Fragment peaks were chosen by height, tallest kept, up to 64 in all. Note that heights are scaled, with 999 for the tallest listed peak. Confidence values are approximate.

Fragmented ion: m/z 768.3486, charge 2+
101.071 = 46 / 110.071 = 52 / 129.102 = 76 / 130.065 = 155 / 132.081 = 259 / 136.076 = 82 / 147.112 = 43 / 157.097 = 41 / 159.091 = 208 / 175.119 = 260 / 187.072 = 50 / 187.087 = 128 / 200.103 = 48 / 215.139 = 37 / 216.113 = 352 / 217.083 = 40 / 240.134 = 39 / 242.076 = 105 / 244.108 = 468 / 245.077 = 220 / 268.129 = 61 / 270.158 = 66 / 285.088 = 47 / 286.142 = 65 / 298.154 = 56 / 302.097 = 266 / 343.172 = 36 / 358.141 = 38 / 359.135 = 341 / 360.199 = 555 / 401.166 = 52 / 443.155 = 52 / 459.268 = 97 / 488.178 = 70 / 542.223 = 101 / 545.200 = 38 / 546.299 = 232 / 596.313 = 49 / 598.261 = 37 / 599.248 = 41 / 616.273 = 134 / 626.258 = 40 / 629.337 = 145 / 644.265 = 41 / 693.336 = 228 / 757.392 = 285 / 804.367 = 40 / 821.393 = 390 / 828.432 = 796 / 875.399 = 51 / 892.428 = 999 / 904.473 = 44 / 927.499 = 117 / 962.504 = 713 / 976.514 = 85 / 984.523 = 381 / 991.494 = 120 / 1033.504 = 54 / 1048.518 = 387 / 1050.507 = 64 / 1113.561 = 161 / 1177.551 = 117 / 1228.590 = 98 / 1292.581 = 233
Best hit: GWDEGVAQM(+15.99)SVGQR (99%)
Formula: C63H98N20O23S
Theoretical neutral mass: 1534.6834 Da
Backbone bonds with an ion: 11 of 13
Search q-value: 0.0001
Neutral mass: 1534.683 Da
Annotated peaks: y1 175.119 | y3 360.199 | y4 459.268 | y5 546.299 | y6 693.336 | y7 821.393 | y8 892.428 | y9 991.494 | y10 1048.518 | y11 1177.551 | y12 1292.581 | b2 244.108 | b3 359.135 | b4 488.178 | b5 545.200 | b6 644.265 | y3-NH3 343.172 | y6-CH4SO 629.337 | y7-CH4SO 757.392 | y7-NH3 804.367 | y8-CH4SO 828.432 | y8-NH3 875.399 | y9-CH4SO 927.499 | y10-CH4SO 984.523 | y11-CH4SO 1113.561 | y12-CH4SO 1228.590 | b6-H2O 626.258 | a2 216.113 | a6 616.273 | internal GV-CO 129.102 | internal GV 157.097 | internal EG 187.072 | internal AQ 200.103 | internal DE-CO 217.083 | internal DE 245.077 | internal DEG 302.097 | internal DEGV 401.166 | imm Q 101.071 | imm W 159.091

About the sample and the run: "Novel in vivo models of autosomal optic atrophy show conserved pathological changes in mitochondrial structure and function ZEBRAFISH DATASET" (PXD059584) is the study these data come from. Source species: Danio rerio. Conditions of this sample: material: larval heads. Digestion: trypsin. What were the spectra measured on? Q Exactive. These are deconvoluted peaks, so an ion of higher charge, the precursor included, can appear at its 1+ m/z.